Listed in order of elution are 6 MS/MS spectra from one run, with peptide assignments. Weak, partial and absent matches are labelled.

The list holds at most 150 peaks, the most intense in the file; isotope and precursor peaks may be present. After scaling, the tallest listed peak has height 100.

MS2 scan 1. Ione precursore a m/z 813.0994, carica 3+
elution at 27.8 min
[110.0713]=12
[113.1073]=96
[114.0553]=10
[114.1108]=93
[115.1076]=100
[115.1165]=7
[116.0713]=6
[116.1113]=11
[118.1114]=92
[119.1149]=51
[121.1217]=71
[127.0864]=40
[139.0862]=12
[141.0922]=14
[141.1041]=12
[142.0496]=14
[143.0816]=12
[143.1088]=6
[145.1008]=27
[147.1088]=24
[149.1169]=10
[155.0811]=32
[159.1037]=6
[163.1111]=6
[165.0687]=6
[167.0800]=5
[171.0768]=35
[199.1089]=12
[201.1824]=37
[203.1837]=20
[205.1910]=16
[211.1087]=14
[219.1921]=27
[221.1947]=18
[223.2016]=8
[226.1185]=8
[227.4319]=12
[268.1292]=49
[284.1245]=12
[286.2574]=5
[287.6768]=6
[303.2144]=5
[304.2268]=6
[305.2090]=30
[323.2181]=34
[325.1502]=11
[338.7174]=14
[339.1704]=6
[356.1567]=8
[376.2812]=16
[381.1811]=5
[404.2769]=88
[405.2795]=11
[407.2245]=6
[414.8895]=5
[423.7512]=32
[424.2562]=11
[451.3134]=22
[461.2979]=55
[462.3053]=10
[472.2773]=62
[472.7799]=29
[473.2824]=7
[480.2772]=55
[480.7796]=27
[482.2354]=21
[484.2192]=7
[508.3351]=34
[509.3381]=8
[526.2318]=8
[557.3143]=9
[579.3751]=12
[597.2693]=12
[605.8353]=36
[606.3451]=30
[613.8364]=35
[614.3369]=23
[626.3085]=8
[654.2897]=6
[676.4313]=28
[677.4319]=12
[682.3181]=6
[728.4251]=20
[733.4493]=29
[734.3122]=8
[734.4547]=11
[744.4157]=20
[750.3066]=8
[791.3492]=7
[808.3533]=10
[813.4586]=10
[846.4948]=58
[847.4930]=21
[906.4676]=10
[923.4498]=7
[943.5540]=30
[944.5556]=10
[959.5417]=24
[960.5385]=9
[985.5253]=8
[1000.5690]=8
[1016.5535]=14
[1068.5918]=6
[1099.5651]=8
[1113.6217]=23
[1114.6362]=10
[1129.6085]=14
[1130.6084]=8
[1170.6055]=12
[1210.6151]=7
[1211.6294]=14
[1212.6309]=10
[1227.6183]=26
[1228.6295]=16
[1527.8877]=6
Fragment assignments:
* 113.1073 = tag reporter
* 114.1108 = tag reporter
* 115.1076 = tag reporter
* 115.1165 = tag reporter
* 116.1113 = tag reporter
* 118.1114 = tag reporter
* 119.1149 = tag reporter
* 121.1217 = tag reporter
* 226.1185 = internal-AGP
* 268.1292 = internal-P(ox)GP
* 284.1245 = internal-GP(ox)P(ox)
* 305.2090 = cleaved tag
* 325.1502 = internal-GPP(ox)G
* 338.7174 = y4²⁺
* 356.1567 = internal-PSGN
* 376.2812 = a1
* 404.2769 = b1
* 405.2795 = b1 13C
* 423.7512 = y6²⁺
* 424.2562 = y6²⁺ 13C
* 451.3134 = y1
* 461.2979 = b2
* 462.3053 = b2 13C
* 472.2773 = y7²⁺
* 472.7799 = y7²⁺ 13C
* 473.2824 = y7²⁺ 13C2
* 508.3351 = y2
* 509.3381 = y2 13C
* 557.3143 = y9²⁺
* 579.3751 = y3
* 605.8353 = y10²⁺
* 676.4313 = y4
* 677.4319 = y4 13C
* 733.4493 = y5
* 734.4547 = y5 13C
* 744.4157 = b5
* 846.4948 = y6
* 847.4930 = y6 13C
* 943.5540 = y7
* 944.5556 = y7 13C
* 985.5253 = b8
* 1000.5690 = y8
* 1099.5651 = b9
* 1113.6217 = y9
* 1170.6055 = b10
* 1210.6151 = b11-NH3
* 1227.6183 = b11
* 1228.6295 = b11 13C
Leading candidate: (itraq8)-VGP(ox)P(ox)GPSGNAGPP(ox)GPP(ox)GPAGK(itraq8) - 50%; or (itraq8)-VGPP(ox)GP(ox)SGNAGPP(ox)GPP(ox)GPAGK(itraq8) - 20%

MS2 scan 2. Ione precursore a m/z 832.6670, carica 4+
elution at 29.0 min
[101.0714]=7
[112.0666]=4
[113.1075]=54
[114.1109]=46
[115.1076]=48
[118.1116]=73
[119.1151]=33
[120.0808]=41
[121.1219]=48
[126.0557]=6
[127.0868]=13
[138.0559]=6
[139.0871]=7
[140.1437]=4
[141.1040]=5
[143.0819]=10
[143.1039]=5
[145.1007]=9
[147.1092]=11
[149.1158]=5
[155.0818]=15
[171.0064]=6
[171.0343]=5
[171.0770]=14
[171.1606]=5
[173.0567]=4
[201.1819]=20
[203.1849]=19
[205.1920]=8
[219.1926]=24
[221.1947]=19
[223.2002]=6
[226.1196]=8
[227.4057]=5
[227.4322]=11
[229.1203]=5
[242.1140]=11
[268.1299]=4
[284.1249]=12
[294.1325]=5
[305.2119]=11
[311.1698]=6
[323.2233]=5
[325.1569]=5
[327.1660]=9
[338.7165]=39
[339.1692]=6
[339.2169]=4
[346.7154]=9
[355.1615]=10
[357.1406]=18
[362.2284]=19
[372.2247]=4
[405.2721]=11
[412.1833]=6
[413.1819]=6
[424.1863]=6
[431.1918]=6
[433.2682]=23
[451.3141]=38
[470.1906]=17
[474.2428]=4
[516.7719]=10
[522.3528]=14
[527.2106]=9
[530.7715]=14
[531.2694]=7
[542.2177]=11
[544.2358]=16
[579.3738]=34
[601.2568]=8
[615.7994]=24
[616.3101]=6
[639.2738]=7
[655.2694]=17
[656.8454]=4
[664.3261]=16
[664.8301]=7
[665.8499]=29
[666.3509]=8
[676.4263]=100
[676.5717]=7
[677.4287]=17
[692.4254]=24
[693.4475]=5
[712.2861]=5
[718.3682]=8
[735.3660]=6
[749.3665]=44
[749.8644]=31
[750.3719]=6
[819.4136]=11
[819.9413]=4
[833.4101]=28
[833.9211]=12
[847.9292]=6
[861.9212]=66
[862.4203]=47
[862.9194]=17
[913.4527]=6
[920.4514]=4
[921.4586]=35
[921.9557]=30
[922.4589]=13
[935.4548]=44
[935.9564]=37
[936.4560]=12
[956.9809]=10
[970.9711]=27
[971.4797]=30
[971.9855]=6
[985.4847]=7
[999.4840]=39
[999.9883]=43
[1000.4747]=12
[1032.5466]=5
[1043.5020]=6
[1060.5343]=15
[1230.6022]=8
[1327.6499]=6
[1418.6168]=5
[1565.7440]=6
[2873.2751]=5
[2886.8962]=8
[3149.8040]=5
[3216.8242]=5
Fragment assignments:
* 101.0714 = Imm-Q
* 113.1075 = tag reporter
* 114.1109 = tag reporter
* 115.1076 = tag reporter
* 118.1116 = tag reporter
* 119.1151 = tag reporter
* 121.1219 = tag reporter
* 127.0868 = internal-GP-CO
* 143.0819 = internal-P(ox)G-CO
* 155.0818 = internal-GP
* 171.0770 = internal-P(ox)G
* 173.0567 = internal-GD
* 226.1196 = internal-QP
* 242.1140 = internal-AP(ox)G
* 268.1299 = internal-P(ox)GP
* 284.1249 = internal-GP(ox)P(ox)
* 305.2119 = cleaved tag
* 338.7165 = y4²⁺
* 339.2169 = y4²⁺ 13C
* 355.1615 = internal-AGP(ox)P(ox)
* 357.1406 = internal-AP(ox)GD
* 362.2284 = b1
* 405.2721 = a2
* 433.2682 = b2
* 451.3141 = y1
* 522.3528 = y2
* 527.2106 = internal-P(ox)P(ox)GADG
* 530.7715 = b8²⁺
* 531.2694 = b8²⁺ 13C
* 542.2177 = internal-P(ox)GADGQ
* 579.3738 = y3
* 615.7994 = b10²⁺
* 656.8454 = y11-H2O²⁺
* 664.3261 = b11²⁺
* 664.8301 = b11²⁺ 13C
* 665.8499 = y11²⁺
* 666.3509 = y11²⁺ 13C
* 676.4263 = y4
* 677.4287 = y4 13C
* 718.3682 = b5
* 749.3665 = b13²⁺
* 749.8644 = b13²⁺ 13C
* 750.3719 = b13²⁺ 13C2
* 861.9212 = b16²⁺
* 862.4203 = b16²⁺ 13C
* 862.9194 = b16²⁺ 13C2
* 935.4548 = b17²⁺
* 935.9564 = b17²⁺ 13C
* 936.4560 = b17²⁺ 13C2
* 970.9711 = b18²⁺
* 971.4797 = b18²⁺ 13C
* 971.9855 = b18²⁺ 13C2
* 999.4840 = b19²⁺
* 999.9883 = b19²⁺ 13C
* 1043.5020 = b8-NH3
* 1060.5343 = b8
* 1230.6022 = b10
* 1327.6499 = b11
Leading candidate: (itraq8)-GAP(ox)GDRGEP(ox)GPP(ox)GPAGFAGP(ox)P(ox)GADGQPGAK(itraq8) - 55%; or (itraq8)-GAP(ox)GDRGEP(ox)GPP(ox)GPAGFAGPP(ox)GADGQP(ox)GAK(itraq8) - 20%

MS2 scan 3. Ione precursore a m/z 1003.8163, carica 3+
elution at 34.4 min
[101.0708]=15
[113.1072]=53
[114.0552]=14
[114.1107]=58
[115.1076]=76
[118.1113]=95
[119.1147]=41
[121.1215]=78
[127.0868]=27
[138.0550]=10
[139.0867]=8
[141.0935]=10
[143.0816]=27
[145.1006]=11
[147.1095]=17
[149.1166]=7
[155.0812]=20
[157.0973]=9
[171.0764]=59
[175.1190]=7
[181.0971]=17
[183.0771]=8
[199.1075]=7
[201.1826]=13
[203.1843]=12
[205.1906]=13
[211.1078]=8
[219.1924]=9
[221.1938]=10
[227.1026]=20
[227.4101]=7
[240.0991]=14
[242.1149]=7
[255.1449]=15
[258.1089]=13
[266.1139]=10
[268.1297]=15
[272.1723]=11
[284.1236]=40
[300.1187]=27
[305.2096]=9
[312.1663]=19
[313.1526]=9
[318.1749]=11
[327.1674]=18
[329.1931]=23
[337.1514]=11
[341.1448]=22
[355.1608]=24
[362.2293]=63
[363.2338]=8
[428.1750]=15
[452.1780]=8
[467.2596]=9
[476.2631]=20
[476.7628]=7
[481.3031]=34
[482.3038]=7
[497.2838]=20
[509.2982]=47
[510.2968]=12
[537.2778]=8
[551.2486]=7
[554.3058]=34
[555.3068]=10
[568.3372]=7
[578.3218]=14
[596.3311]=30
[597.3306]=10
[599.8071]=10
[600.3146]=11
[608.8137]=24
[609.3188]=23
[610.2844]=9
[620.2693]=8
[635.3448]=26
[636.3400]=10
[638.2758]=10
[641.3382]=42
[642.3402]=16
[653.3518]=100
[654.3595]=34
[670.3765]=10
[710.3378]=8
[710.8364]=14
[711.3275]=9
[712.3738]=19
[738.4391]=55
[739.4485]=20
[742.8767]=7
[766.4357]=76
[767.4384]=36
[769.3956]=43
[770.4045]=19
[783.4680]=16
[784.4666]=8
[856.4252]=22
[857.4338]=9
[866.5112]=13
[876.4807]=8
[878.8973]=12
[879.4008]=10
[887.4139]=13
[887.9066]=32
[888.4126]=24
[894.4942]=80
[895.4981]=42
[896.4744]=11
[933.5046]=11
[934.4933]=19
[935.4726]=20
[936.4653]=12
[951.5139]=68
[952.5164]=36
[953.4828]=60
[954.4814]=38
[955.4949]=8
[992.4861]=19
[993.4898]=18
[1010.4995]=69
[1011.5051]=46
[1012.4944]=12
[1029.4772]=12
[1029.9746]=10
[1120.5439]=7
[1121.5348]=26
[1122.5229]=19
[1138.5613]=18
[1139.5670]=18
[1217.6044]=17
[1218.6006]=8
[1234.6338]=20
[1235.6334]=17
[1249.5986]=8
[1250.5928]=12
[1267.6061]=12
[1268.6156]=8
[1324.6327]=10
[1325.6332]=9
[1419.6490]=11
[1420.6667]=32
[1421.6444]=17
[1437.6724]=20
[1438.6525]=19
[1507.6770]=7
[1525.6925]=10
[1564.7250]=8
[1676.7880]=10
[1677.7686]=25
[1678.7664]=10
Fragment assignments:
* 101.0708 = Imm-Q
* 113.1072 = tag reporter
* 114.1107 = tag reporter
* 115.1076 = tag reporter
* 118.1113 = tag reporter
* 119.1147 = tag reporter
* 121.1215 = tag reporter
* 127.0868 = internal-GP-CO
* 143.0816 = internal-GP(ox)-CO
* 155.0812 = internal-GP
* 171.0764 = internal-GP(ox)
* 175.1190 = y1
* 199.1075 = internal-P(ox)P(ox)-CO
* 227.1026 = internal-P(ox)P(ox)
* 240.0991 = internal-EQ-H2O
* 242.1149 = internal-PGS
* 255.1449 = y2-NH3
* 258.1089 = internal-EQ
* 268.1297 = internal-P(ox)GP
* 272.1723 = y2
* 284.1236 = internal-GP(ox)P(ox)
* 300.1187 = internal-P(ox)GE
* 312.1663 = y3-NH3
* 313.1526 = internal-PSGA
* 329.1931 = y3
* 341.1448 = internal-GP(ox)P(ox)G
* 355.1608 = internal-PGSP(ox)
* 362.2293 = b1
* 363.2338 = b1 13C
* 428.1750 = internal-P(ox)GEQ
* 481.3031 = a2
* 482.3038 = a2 13C
* 497.2838 = y5
* 509.2982 = b2
* 510.2968 = b2 13C
* 537.2778 = y6-NH3
* 554.3058 = y6
* 555.3068 = y6 13C
* 568.3372 = a3
* 578.3218 = b3-H2O
* 596.3311 = b3
* 597.3306 = b3 13C
* 635.3448 = b4-H2O
* 641.3382 = y7
* 642.3402 = y7 13C
* 653.3518 = b4
* 654.3595 = b4 13C
* 710.3378 = y16-H2O²⁺
* 710.8364 = y16-NH3²⁺
* 712.3738 = y8
* 766.4357 = b5
* 767.4384 = b5 13C
* 769.3956 = y9
* 770.4045 = y9 13C
* 856.4252 = y10
* 857.4338 = y10 13C
* 876.4807 = b6-H2O
* 894.4942 = b6
* 895.4981 = b6 13C
* 933.5046 = b7-H2O
* 934.4933 = b7-NH3
* 935.4726 = y11-H2O
* 951.5139 = b7
* 952.5164 = b7 13C
* 953.4828 = y11
* 954.4814 = y11 13C
* 992.4861 = y12-H2O
* 993.4898 = y12-H2O 13C
* 1010.4995 = y12
* 1011.5051 = y12 13C
* 1120.5439 = y13-H2O
* 1121.5348 = y13-NH3
* 1122.5229 = y25²⁺
* 1138.5613 = y13
* 1139.5670 = y13 13C
* 1217.6044 = b10-NH3
* 1218.6006 = b10-NH3 13C
* 1234.6338 = b10
* 1235.6334 = b10 13C
* 1249.5986 = y14-H2O
* 1250.5928 = y14-NH3
* 1267.6061 = y14
* 1268.6156 = y14 13C
* 1324.6327 = y15
* 1325.6332 = y15 13C
* 1419.6490 = y16-H2O
* 1420.6667 = y16-NH3
* 1437.6724 = y16
* 1507.6770 = y17-NH3
* 1564.7250 = y18-NH3
Leading candidate: (itraq8)-GFSGLQGP(ox)P(ox)GPPGSP(ox)GEQGPSGASGPAGPR - 50%; or (itraq8)-GFSGLQGPP(ox)GPP(ox)GSP(ox)GEQGPSGASGPAGPR - 15%

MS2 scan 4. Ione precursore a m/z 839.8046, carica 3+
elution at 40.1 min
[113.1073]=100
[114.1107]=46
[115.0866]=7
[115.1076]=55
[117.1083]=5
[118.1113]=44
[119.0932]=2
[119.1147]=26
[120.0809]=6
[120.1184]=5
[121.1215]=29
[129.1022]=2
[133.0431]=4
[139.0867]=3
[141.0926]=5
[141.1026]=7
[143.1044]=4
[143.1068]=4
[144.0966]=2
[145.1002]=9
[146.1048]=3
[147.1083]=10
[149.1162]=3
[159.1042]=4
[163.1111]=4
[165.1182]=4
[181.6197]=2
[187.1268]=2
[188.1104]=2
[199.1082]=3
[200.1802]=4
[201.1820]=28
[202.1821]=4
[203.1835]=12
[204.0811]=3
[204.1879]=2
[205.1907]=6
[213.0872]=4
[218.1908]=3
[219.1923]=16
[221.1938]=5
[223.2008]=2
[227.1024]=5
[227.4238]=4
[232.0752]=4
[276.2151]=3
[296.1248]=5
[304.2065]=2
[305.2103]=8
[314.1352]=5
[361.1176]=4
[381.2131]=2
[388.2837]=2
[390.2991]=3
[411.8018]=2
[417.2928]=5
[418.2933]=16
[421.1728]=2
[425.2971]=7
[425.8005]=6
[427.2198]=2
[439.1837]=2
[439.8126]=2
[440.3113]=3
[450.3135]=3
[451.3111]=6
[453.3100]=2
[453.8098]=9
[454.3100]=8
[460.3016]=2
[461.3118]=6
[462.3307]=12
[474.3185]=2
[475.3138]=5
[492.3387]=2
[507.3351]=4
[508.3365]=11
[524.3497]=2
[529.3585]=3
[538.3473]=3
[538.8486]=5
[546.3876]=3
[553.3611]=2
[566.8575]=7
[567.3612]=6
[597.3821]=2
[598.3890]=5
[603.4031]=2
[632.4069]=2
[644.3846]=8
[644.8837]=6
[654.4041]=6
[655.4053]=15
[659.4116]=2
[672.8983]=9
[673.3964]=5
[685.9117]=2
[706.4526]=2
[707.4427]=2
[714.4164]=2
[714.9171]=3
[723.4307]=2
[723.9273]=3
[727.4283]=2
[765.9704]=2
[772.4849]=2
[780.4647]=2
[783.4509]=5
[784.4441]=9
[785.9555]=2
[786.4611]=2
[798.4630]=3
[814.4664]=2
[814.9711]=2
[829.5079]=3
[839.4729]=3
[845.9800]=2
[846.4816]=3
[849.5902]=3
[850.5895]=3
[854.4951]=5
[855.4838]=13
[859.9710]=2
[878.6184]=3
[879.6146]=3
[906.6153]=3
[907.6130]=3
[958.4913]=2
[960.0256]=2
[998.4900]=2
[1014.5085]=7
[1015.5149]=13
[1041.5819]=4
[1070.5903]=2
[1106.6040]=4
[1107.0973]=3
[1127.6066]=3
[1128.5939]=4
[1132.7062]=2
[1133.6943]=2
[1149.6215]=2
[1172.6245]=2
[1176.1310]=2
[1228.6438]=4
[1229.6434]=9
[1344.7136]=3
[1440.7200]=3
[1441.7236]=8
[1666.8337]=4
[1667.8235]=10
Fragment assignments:
* 113.1073 = tag reporter
* 114.1107 = tag reporter
* 115.1076 = tag reporter
* 117.1083 = tag reporter
* 118.1113 = tag reporter
* 119.1147 = tag reporter
* 120.1184 = tag reporter
* 121.1215 = tag reporter
* 133.0431 = Imm-C(cam)
* 296.1248 = internal-PDT-H2O
* 305.2103 = cleaved tag
* 314.1352 = internal-PDT
* 390.2991 = a1
* 417.2928 = b2-NH3²⁺
* 418.2933 = b1
* 427.2198 = internal-PDTL
* 439.1837 = internal-PEPD
* 451.3111 = y1
* 474.3185 = b3²⁺
* 538.8486 = b4²⁺
* 598.3890 = y2
* 784.4441 = y3
* 855.4838 = y4
* 998.4900 = y5-NH3
* 1015.5149 = y5
* 1128.5939 = y6
* 1229.6434 = y7
* 1441.7236 = y9
* 1667.8235 = y11
Leading candidate: (itraq8)-LK(itraq8)PEPDTLC(cam)AE(cam)FK(itraq8) - 60%

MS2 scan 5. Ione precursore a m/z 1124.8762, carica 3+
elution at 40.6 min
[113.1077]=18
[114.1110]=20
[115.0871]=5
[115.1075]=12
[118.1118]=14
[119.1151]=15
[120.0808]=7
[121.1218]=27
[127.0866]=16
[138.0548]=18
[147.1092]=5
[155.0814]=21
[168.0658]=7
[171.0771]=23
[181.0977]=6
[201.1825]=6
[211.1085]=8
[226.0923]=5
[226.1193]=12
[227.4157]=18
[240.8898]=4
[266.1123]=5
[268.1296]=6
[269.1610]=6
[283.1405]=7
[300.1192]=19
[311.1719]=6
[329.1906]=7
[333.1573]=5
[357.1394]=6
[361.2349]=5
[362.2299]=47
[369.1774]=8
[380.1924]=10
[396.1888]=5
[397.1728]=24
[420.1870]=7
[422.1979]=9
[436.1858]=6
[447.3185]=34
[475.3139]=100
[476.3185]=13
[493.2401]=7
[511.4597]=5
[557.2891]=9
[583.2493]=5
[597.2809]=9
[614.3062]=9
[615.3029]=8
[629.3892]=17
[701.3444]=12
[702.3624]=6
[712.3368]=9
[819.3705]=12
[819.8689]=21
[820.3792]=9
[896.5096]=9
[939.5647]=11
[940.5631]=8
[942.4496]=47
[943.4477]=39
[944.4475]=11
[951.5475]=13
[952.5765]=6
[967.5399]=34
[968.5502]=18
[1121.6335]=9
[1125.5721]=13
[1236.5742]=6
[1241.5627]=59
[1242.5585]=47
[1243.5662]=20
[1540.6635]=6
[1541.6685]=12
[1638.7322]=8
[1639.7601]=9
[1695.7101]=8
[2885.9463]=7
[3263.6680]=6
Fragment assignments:
* 113.1077 = tag reporter
* 114.1110 = tag reporter
* 115.1075 = tag reporter
* 118.1118 = tag reporter
* 119.1151 = tag reporter
* 121.1218 = tag reporter
* 127.0866 = internal-PG-CO
* 155.0814 = internal-PG
* 171.0771 = internal-P(ox)G
* 211.1085 = internal-PP(ox)
* 226.1193 = internal-PQ
* 268.1296 = internal-GPP(ox)
* 283.1405 = internal-GPQ
* 300.1192 = internal-P(ox)GE
* 329.1906 = y3
* 333.1573 = internal-QGF
* 357.1394 = internal-GEP(ox)G
* 362.2299 = b1
* 380.1924 = internal-PGPQ
* 396.1888 = internal-QGPP(ox)
* 397.1728 = internal-PP(ox)GE
* 447.3185 = a2
* 475.3139 = b2
* 476.3185 = b2 13C
* 493.2401 = internal-PGPP(ox)GA
* 557.2891 = y5
* 597.2809 = y6-NH3
* 614.3062 = y6
* 629.3892 = b4
* 701.3444 = y7
* 819.3705 = y17²⁺
* 819.8689 = y17²⁺ 13C
* 896.5096 = b7
* 942.4496 = y10
* 943.4477 = y10 13C
* 944.4475 = y10 13C2
* 967.5399 = b8
* 968.5502 = b8 13C
* 1121.6335 = b10
* 1241.5627 = y13
* 1242.5585 = y13 13C
* 1243.5662 = y13 13C2
* 1540.6635 = y16
Leading candidate: (itraq8)-GLPGPP(ox)GAPGPQGFQGPP(ox)GEP(ox)GEP(ox)GASGPMGPR - 35%

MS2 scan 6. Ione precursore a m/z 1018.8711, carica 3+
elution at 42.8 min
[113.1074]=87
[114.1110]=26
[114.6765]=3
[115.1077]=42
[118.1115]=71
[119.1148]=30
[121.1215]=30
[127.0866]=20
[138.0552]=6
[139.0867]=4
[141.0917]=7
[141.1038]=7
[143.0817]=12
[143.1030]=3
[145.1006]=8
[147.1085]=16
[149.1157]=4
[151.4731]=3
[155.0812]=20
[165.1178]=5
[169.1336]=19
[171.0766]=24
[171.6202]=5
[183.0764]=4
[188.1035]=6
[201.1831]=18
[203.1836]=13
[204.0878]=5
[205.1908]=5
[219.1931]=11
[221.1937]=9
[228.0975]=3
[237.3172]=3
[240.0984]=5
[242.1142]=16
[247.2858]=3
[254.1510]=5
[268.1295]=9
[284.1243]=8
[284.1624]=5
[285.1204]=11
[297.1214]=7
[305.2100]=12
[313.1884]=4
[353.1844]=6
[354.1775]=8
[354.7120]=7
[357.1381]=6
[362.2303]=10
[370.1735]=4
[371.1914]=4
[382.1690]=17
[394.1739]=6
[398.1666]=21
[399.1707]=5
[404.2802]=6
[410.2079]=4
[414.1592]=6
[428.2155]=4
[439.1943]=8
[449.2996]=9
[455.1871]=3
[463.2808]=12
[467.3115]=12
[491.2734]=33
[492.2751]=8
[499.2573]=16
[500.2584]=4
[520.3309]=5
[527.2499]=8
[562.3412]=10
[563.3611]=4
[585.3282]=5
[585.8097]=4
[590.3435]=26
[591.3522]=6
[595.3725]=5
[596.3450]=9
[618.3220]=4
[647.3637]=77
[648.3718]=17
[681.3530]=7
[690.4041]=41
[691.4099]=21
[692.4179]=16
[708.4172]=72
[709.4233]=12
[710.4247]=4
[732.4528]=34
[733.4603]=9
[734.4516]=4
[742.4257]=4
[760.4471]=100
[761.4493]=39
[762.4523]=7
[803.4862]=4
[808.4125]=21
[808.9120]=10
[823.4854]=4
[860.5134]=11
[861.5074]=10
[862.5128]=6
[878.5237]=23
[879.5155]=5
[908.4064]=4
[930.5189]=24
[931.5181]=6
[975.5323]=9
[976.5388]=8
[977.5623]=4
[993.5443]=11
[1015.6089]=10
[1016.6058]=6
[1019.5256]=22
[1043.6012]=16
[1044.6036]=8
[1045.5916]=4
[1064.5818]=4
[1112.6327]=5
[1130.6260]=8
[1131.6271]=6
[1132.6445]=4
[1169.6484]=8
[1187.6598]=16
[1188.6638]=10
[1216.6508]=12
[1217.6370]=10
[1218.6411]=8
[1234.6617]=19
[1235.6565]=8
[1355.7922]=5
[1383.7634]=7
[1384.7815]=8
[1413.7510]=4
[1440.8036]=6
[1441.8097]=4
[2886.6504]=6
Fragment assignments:
* 113.1074 = tag reporter
* 114.1110 = tag reporter
* 115.1077 = tag reporter
* 118.1115 = tag reporter
* 119.1148 = tag reporter
* 121.1215 = tag reporter
* 242.1142 = internal-SGP
* 254.1510 = internal-GPV
* 284.1243 = internal-GP(ox)P(ox)
* 285.1204 = internal-P(ox)GN
* 305.2100 = cleaved tag
* 362.2303 = b1
* 371.1914 = internal-P(ox)GLS
* 398.1666 = internal-P(ox)P(ox)GN
* 399.1707 = internal-P(ox)P(ox)GN 13C
* 428.2155 = internal-P(ox)GLSG
* 455.1871 = internal-P(ox)GNP(ox)G
* 463.2808 = a2
* 491.2734 = b2
* 492.2751 = b2 13C
* 562.3412 = a3
* 590.3435 = b3
* 591.3522 = b3 13C
* 647.3637 = b4
* 648.3718 = b4 13C
* 732.4528 = a5
* 733.4603 = a5 13C
* 742.4257 = b5-H2O
* 760.4471 = b5
* 761.4493 = b5 13C
* 762.4523 = b5 13C2
* 930.5189 = b7
* 931.5181 = b7 13C
* 1015.6089 = a8
* 1016.6058 = a8 13C
* 1043.6012 = b8
* 1044.6036 = b8 13C
* 1112.6327 = b9-H2O
* 1130.6260 = b9
* 1131.6271 = b9 13C
* 1169.6484 = b10-H2O
* 1187.6598 = b10
* 1188.6638 = b10 13C
* 1383.7634 = b12
* 1440.8036 = b13
* 1441.8097 = b13 13C
Leading candidate: (itraq8)-GEVGLP(ox)GLSGPVGP(ox)P(ox)GNP(ox)GANGLP(ox)GAK(itraq8) - 35%

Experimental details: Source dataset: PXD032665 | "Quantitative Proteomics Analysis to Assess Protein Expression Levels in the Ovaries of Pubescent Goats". The origin of the sample is Capra hircus. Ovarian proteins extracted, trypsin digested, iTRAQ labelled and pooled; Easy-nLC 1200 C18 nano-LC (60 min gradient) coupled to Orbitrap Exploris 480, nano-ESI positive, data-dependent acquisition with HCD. The sample: strain: Anhui white goat; material: ovary; itraq mix: prepubertal and pubertal ovaries. Protein cleavage by trypsin.